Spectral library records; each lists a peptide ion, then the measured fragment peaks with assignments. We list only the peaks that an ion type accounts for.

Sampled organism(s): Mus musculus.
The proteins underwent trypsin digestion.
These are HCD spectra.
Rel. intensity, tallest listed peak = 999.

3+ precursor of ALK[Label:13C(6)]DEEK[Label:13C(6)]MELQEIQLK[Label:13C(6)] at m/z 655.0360
101.071 | 102 "immonium Q";
104.053 | 78 "immonium M";
135.122 | 999 "y1-H2O";
136.106 | 115 "y1-NH3";
153.133 | 242 "y1";
157.134 | 504 "a2";
185.128 | 110 "b2";
266.217 | 132 "y2";
371.192 | 92 "ELQ internal";
377.248 | 80 "y3-NH3";
394.274 | 97 "y3";
507.360 | 116 "y4";
593.662 | 80 "y14³⁺";
636.406 | 119 "y5";
764.459 | 116 "y6";
822.931 | 108 "y13²⁺";
877.548 | 115 "y7";
889.990 | 90 "y14²⁺";
1006.588 | 84 "y8";
1137.631 | 75 "y9"
Match confidence: 99%